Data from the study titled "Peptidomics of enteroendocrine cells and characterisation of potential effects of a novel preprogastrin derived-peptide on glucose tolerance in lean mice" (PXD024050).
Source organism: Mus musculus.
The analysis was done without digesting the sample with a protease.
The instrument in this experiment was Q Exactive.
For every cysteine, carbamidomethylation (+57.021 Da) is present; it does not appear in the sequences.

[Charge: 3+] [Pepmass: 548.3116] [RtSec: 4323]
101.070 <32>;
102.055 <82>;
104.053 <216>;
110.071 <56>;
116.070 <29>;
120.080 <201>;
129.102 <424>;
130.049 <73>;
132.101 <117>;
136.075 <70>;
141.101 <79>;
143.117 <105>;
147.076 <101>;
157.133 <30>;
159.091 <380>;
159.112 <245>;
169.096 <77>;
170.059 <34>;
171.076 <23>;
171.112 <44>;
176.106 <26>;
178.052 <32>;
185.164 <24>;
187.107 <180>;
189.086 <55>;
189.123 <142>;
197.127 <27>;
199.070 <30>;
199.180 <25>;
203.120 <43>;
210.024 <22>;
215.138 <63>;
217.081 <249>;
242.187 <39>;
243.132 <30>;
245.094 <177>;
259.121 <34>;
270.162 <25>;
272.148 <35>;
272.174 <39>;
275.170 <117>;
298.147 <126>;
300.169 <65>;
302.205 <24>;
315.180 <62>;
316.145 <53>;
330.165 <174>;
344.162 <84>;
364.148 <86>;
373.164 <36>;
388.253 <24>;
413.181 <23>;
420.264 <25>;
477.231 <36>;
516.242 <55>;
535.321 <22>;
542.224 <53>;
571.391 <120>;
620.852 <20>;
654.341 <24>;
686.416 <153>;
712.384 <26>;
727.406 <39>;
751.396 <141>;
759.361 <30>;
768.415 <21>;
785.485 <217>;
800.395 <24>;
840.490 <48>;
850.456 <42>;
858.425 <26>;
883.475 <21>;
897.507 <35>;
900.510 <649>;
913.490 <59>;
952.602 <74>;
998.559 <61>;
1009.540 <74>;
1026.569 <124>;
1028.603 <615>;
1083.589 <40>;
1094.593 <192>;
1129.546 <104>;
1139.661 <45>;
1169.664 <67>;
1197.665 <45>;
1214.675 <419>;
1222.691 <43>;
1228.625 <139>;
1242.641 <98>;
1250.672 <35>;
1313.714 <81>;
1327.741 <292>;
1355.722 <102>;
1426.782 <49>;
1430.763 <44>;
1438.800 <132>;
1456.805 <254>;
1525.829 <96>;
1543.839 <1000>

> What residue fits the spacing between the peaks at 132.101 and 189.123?
With a residue mass of 57.021, glycine (G) matches the gap of 57.022.

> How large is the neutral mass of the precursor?
Using (m/z − 1.00728) × 3, the mass is 1641.913 Da.

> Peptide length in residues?
14 residues long.

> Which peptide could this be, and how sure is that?
VSELWKDVDRIIGL (99%)

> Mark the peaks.
mz,ion
102.06,imm. E
132.10,y1
159.09,imm. W
159.11,a2
169.10,b2-H2O
171.11,y2-H2O
187.11,b2
189.09,SE-CO internal
189.12,y2
199.07,SE-H2O internal
215.14,EL-CO internal
217.08,SE internal
243.13,EL internal
272.17,LW-CO internal
300.17,LW internal
302.21,y3
315.18,WK internal
316.15,b3
330.17,SEL internal
516.24,SELW internal
571.39,y5
686.42,y6
785.49,y7
858.43,b7
883.48,y8-NH3
900.51,y8
1028.60,y9
1197.67,y10-NH3
1214.68,y10
1228.63,b10
1438.80,y12-H2O
1456.81,y12
1525.83,y13-H2O
1543.84,y13

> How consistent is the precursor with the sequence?
Taking 548.3103 as the calculated m/z, the error equals +2.4 ppm.

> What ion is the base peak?
The peak at m/z 1543.839 is assigned to y13, which represents the last 13 residues (SELWKDVDRIIGL), charge 1+.

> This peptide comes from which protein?
Myosin-9 (Myh9, Q8VDD5), residues 608 to 621.